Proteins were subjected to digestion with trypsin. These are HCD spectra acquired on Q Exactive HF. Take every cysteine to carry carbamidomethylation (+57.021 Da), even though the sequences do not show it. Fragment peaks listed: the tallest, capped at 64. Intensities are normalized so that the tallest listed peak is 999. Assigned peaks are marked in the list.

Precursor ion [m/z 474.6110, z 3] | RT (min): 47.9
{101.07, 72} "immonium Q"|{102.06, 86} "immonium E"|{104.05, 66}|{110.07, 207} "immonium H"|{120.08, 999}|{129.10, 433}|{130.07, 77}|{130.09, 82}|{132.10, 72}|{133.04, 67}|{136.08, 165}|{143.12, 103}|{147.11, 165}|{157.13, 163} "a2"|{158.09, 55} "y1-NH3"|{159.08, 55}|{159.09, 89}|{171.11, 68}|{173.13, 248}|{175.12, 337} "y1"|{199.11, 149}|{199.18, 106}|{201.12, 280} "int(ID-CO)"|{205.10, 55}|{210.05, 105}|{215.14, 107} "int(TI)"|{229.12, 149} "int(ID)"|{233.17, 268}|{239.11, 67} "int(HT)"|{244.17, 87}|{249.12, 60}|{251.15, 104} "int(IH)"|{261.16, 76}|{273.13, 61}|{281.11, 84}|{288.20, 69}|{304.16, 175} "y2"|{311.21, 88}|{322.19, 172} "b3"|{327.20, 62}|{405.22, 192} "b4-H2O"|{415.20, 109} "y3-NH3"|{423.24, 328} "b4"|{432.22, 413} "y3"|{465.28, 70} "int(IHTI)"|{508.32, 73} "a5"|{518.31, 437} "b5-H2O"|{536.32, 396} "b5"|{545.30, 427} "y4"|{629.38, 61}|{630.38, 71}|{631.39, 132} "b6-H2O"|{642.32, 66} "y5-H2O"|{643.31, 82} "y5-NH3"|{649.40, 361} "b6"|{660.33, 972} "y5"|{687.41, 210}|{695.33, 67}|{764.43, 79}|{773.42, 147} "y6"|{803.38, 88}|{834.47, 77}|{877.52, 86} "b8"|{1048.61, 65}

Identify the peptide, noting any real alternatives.
AIHTILIDLQER
ID confidence: almost certain